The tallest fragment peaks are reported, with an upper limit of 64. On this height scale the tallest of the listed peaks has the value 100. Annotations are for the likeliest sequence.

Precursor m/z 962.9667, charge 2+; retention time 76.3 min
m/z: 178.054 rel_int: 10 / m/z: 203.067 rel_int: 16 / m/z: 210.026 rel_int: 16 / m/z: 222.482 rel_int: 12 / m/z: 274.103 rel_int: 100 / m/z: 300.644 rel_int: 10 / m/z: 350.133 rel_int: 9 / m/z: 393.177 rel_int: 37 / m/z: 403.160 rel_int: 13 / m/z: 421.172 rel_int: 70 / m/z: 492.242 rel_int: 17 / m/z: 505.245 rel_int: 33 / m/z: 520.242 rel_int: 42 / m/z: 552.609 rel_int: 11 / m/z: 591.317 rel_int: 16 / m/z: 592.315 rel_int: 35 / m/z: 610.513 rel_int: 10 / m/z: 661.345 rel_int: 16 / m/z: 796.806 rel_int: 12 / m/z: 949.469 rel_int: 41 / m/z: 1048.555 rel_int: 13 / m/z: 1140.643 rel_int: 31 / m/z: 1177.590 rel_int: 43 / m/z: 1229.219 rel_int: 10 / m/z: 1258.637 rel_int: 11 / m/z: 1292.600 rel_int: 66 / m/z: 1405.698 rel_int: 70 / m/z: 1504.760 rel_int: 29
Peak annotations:
505.245: y4
661.345: y5
949.469: y7
1048.555: y8
1177.590: y9
1292.600: y10
1405.698: y11
1504.760: y12
203.067: b2
274.103: b3
421.172: b4
520.242: b5
403.160: b4-H2O
393.177: a4
Call: SDAFVIDEVC[Carbamidomethyl]KRPC[Carbamidomethyl]TK - 99%
Modifications: carbamidomethylation on C10 and carbamidomethylation on C14; Intensity explained: 74%; Cleavages seen: 10 of 15; Taxon: Leishmania tarentolae; Measured neutral mass: 1923.919 Da

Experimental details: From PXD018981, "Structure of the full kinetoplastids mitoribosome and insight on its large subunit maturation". The study's record names Leishmania tarentolae and Trypanosoma cruzi cruzi. Digestion of the proteins employed trypsin. Spectra from Q Exactive, fragmentation method HCD.